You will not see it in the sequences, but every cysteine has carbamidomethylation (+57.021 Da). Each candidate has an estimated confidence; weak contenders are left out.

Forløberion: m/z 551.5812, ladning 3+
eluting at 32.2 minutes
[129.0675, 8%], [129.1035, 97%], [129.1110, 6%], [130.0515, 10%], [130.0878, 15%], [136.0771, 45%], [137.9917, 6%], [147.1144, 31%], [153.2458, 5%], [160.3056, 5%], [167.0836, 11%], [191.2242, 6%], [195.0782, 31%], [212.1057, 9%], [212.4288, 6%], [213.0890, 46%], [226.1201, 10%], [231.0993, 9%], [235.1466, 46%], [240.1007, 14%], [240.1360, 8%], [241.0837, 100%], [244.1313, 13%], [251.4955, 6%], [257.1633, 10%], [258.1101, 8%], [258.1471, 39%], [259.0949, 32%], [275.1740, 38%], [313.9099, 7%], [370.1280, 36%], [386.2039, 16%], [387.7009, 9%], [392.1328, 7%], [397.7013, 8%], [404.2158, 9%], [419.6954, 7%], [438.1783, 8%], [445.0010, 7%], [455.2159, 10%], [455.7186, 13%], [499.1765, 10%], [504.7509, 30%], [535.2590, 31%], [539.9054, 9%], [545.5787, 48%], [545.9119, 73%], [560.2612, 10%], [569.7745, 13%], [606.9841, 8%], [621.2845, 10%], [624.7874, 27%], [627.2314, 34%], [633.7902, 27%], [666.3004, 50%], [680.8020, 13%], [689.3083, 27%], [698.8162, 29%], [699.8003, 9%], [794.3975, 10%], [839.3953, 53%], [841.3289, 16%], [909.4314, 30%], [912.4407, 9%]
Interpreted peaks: 147.1144 = y1 +K, 275.1740 = y2 +Q, 404.2158 = y3 +E, 535.2590 = y4 +M, 666.3004 = y5 +M, 794.3975 = y6 +K, 397.7013 = y6++, 909.4314 = y7 +D, 455.2159 = y7++, 504.7509 = y8++ +V, 633.7902 = y10++ +EE, 258.1101 = b2 +QE, 129.1035 = y1-H2O, 130.0878 = y1-NH3, 257.1633 = y2-H2O, 258.1471 = y2-NH3, 386.2039 = y3-H2O, 560.2612 = y9-H2O++, 624.7874 = y10-H2O++, 689.3083 = y11-H2O++, 240.1007 = b2-H2O, 241.0837 = b2-NH3, 370.1280 = b3-NH3, 499.1765 = b4-NH3, 627.2314 = b5-H2O, 841.3289 = b7-H2O, 545.5787 = p-H2O+++, 231.0993 = internal EE-CO, 244.1313 = internal DK, 259.0949 = internal EE, 392.1328 = internal MME, 545.9119 = p-H2O+++ iso1
Call: QEEEEVDKMMEQK
ID confidence: confident
Mods: none; Molecular formula: C66H109N17O28S2; Calculated mass: 1651.7069 Da; Protein: G protein pathway suppressor 2 (GPS2, Q13227); Measured neutral mass: 1651.722 Da; Order not shown by the fragments: Q1-E2

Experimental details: Sample origin: Homo sapiens. Digestion was done with trypsin. MS/MS fragmentation: HCD.